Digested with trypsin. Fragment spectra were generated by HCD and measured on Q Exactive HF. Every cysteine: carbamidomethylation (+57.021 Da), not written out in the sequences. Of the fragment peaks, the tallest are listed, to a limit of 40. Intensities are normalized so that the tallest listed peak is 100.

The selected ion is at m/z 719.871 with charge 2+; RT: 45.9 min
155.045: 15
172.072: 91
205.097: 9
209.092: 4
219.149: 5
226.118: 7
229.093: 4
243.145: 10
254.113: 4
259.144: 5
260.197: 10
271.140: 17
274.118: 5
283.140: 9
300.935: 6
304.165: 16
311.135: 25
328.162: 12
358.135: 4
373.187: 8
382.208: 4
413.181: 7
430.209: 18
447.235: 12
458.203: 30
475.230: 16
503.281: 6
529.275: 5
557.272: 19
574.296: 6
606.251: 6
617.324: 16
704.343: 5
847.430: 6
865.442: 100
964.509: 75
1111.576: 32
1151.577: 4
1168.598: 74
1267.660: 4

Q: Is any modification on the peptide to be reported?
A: Modifications to report: none.

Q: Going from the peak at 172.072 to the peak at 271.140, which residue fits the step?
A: A residue mass of 99.068, that of valine (V), matches the observed gap of 99.068.

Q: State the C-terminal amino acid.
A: Lysine (K).

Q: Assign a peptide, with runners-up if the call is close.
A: GNVGFVFTNQDLK
Reliability: 0.99

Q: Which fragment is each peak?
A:
b2-NH3: 155.045
b2: 172.072
int GF: 205.097
a3: 243.145
b3-NH3: 254.113
y2: 260.197
b3: 271.140
int VGF: 304.165
b4-NH3: 311.135
b4: 328.162
int NQD: 358.135
a5: 447.235
b5-NH3: 458.203
b5: 475.230
y4: 503.281
b6-NH3: 557.272
b6: 574.296
y5: 617.324
b7-NH3: 704.343
y7-H2O: 847.430
y7: 865.442
y8: 964.509
y9: 1111.576
y10-NH3: 1151.577
y10: 1168.598
y11: 1267.660